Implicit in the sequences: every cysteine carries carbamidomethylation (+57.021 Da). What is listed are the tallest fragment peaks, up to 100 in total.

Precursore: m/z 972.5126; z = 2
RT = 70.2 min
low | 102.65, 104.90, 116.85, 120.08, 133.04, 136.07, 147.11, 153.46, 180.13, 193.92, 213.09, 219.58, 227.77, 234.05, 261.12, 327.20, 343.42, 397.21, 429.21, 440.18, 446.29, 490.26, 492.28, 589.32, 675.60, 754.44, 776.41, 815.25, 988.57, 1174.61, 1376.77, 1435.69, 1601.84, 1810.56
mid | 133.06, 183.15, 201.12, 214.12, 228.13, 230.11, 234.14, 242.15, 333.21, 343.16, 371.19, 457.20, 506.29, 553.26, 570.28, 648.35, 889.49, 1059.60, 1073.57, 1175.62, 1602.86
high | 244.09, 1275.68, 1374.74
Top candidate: DQVNIVTDAVLQSDLVSK, fairly confident
Modifications: none | Mass error: -5.4 ppm | Bonds covered: 15 of 17 | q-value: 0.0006 | From protein: Succinate-semialdehyde dehydrogenase (LOC116301406, A0A6P8IHX6) | Precursor neutral mass: 1943.011 Da
Peak annotations: y1 +K = 147.11; y2 +S = 234.14; y3 +V = 333.21; y4 +L = 446.29; y6 +SD = 648.35; y7 +Q = 776.41; y8 +L = 889.49; y9 +V = 988.57; y10 +A = 1059.60; y11 +D = 1174.61; y12 +T = 1275.68; y13 +V = 1374.74; y15 +NI = 1601.84; b2 +DQ = 244.09; b3 +V = 343.16; b4 +N = 457.20; b5 +I = 570.28; b4-17 = 440.18; b5-17 = 553.26; a4 = 429.21; int(VT) = 201.12; int(VN) = 214.12; int(QV) = 228.13; int(LQ) = 242.15; int(VNI) = 327.20

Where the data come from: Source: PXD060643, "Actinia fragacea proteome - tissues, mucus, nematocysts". Sample from Actinia fragacea. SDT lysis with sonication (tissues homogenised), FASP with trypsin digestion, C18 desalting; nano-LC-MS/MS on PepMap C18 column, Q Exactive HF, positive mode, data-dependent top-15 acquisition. Sample conditions: extract: SDT buffer protein extract, trypsin digest. Enzyme: trypsin. Mass spectrometer used: Q Exactive HF.